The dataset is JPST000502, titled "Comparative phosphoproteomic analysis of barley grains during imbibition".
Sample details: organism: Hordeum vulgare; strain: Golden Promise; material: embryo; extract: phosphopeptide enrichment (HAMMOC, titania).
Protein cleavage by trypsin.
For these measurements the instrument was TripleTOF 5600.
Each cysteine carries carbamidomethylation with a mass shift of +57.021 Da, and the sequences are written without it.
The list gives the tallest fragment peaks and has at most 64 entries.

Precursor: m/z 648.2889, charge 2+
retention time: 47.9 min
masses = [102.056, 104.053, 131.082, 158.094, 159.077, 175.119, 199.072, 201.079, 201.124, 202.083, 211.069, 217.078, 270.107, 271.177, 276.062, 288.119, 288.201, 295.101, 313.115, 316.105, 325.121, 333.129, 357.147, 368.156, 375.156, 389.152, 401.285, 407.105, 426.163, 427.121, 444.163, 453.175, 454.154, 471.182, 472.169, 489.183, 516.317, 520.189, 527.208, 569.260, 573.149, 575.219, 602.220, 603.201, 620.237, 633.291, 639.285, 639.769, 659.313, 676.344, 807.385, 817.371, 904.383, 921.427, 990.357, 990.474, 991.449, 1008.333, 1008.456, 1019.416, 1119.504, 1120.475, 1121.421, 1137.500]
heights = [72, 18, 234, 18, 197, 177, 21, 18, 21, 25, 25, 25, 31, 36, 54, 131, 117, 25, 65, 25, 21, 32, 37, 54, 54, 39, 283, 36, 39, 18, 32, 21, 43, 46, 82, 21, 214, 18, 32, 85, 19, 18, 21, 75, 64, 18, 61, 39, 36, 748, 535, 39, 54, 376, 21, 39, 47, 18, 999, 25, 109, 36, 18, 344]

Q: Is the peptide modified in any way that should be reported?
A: None.

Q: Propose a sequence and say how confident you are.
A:
* SAESNMCDLLR (confidence 0.99)

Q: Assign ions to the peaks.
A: 175.12 is y1; 288.20 is y2; 401.29 is y3; 516.32 is y4; 676.34 is y5; 807.39 is y6; 921.43 is y7; 1008.46 is y8; 1137.50 is y9; 569.26 is y9 2+; 159.08 is b2; 288.12 is b3; 375.16 is b4; 620.24 is b6; 158.09 is y1-NH3; 271.18 is y2-NH3; 659.31 is y5-NH3; 991.45 is y8-NH3; 1119.50 is y9-H2O; 1120.48 is y9-NH3; 270.11 is b3-H2O; 357.15 is b4-H2O; 471.18 is b5-H2O; 472.17 is b5-NH3; 602.22 is b6-H2O; 603.20 is b6-NH3; 990.36 is b9-H2O; 131.08 is a2; 639.29 is precursor-H2O 2+; 639.77 is precursor-NH3 2+; 202.08 is int SN; 389.15 is int CDL; 407.11 is int MCD; 520.19 is int MCDL; 102.06 is imm E; 104.05 is imm M

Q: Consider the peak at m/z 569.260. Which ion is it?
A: m/z 569.260, ion y9 2+, the last 9 residues (ESNMCDLLR), charge 2+.